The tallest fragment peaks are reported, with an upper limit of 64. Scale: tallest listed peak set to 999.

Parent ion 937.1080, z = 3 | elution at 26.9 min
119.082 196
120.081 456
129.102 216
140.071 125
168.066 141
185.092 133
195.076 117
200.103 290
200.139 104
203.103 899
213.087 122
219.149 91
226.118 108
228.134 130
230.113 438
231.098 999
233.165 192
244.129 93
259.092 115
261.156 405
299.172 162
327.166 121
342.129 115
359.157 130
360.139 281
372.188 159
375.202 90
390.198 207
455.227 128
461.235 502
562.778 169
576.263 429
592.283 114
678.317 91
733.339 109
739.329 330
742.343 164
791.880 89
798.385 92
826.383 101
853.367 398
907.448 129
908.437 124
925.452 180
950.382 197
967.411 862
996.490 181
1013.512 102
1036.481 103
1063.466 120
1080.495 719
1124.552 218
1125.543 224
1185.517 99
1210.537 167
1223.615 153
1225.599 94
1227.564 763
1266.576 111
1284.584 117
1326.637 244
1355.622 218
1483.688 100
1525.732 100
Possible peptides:
#1 TQ[Deamidated]EPTQQHFSVAQVFLNNYDAENK (0.65)
#2 TQEPTQQ[Deamidated]HFSVAQVFLNNYDAENK (0.15)
#3 TQEPTQ[Deamidated]QHFSVAQVFLNNYDAENK (0.10)
Protein: Myeloblastin (PRTN3, P24158); Residues: 92-115; Species: Homo sapiens
Labelled peaks (first sequence): 231.098 [b2], 203.103 [a2], 967.411 [y8], 1227.564 [y10], 1080.495 [y9], 461.235 [y4], 120.081 [immonium F], 230.113 [TQ internal], 576.263 [y5], 261.156 [y2], 853.367 [y7], 739.329 [y6], 200.103 [AQ internal], 360.139 [b3], 1326.637 [y11], 1355.622 [b12], 129.102 [y1-H2O], 390.198 [y3], 950.382 [y8-NH3], 742.343 [b13 2+], 299.172 [VAQ internal], 372.188 [y3-H2O], 228.134 [QV internal], 455.227 [PTQQ internal], 213.087 [b2-H2O], 327.166 [PTQ internal], 1063.466 [y9-NH3], 1284.584 [b11], 259.092 [Q[Deamidated]E internal], 342.129 [b3-H2O], 592.283 [PTQQH internal], 1266.576 [b11-H2O], 733.339 [b13-H2O 2+], 200.139 [QV-CO internal], 1483.688 [b13], 1525.732 [y13], 1185.517 [b10], 1225.599 [y21 2+], 244.129 [y2-NH3], 678.317 [b12 2+], 375.202 [QVF internal], 791.880 [b14 2+]

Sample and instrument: Taxon: Homo sapiens. Enzyme used for proteolysis: trypsin. Measured on Q Exactive HF.